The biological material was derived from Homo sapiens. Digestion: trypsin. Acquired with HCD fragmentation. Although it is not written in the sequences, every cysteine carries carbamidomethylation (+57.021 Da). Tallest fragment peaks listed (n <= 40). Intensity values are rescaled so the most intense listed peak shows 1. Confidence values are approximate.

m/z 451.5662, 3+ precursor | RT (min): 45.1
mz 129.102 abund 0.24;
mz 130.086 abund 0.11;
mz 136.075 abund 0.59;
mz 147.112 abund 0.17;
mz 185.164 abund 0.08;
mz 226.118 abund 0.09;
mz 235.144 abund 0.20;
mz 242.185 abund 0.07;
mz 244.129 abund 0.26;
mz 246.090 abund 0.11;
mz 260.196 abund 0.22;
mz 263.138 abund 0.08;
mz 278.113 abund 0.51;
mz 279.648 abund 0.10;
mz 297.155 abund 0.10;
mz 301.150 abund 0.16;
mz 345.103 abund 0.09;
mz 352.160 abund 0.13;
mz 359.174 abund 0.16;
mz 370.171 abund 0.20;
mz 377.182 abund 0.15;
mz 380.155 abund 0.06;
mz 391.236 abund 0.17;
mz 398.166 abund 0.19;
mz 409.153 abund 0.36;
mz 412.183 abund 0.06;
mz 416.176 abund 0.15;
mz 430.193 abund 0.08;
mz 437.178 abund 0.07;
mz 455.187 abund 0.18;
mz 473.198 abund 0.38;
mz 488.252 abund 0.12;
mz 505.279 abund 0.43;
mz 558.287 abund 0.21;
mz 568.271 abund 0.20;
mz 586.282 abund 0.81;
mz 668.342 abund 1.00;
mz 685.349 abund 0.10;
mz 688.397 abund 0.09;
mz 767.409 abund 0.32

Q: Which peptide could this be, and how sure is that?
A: KDGN[Deamidated]GIVYNMLK
Estimated confidence: 99%

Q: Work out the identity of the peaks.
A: y1 = 147.11, y2 = 260.20, y3 = 391.24, y4 = 505.28, y5 = 668.34, y6 = 767.41, b2 = 244.13, b3 = 301.15, b4 = 416.18, b5 = 473.20, b6 = 586.28, b7 = 685.35, y1-H2O = 129.10, y1-NH3 = 130.09, y2-H2O = 242.19, y4-NH3 = 488.25, b2-H2O = 226.12, b4-H2O = 398.17, b5-H2O = 455.19, b6-H2O = 568.27, a6 = 558.29, internal VY-CO = 235.14, internal NM = 246.09, internal VY = 263.14, internal YN = 278.11, internal DGN[Deamidated]G = 345.10, internal NML = 359.17, internal VYN = 377.18, internal YNM = 409.15, immonium Y = 136.08